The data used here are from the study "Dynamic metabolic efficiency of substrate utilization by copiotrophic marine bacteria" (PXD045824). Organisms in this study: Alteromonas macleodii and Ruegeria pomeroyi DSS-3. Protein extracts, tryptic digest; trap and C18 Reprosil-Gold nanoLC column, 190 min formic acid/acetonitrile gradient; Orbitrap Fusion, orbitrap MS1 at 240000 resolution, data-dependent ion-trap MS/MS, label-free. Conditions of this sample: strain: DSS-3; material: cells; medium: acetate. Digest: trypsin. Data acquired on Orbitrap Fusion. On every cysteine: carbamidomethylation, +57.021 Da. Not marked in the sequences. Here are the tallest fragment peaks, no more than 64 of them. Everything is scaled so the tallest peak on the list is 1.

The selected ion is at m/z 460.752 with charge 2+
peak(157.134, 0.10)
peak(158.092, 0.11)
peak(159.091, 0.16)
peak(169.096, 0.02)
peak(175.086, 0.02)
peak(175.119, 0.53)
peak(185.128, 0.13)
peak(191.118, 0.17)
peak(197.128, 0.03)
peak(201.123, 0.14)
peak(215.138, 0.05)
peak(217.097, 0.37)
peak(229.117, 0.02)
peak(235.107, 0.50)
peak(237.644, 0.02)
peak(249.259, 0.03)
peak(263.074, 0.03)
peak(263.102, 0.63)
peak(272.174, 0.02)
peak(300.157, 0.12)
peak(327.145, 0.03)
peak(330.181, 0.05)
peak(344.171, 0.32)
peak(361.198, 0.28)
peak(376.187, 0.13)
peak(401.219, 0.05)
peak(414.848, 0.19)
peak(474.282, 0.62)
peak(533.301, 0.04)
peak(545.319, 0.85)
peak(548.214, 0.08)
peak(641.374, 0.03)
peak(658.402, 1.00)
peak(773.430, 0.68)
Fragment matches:
157.134  int LA-CO
158.092  y1-NH3
159.091  imm W
175.119  y1
185.128  int LA
201.123  int DL-CO
229.117  int DL
235.107  a2
263.102  b2
300.157  int DLA
344.171  y2-NH3
361.198  y2
376.187  b3
474.282  y3
545.319  y4
641.374  y5-NH3
658.402  y5
773.430  y6
Likeliest peptide: FDLAIWR
P(correct): 0.99
Could also be: nothing close
Chemical formula: C45H65N11O10
Monoisotopic mass: 919.4916 Da
Explained intensity: 84%
Taxon: Ruegeria pomeroyi
Neutral mass: 919.489 Da
Order not fixed by the main ion series: none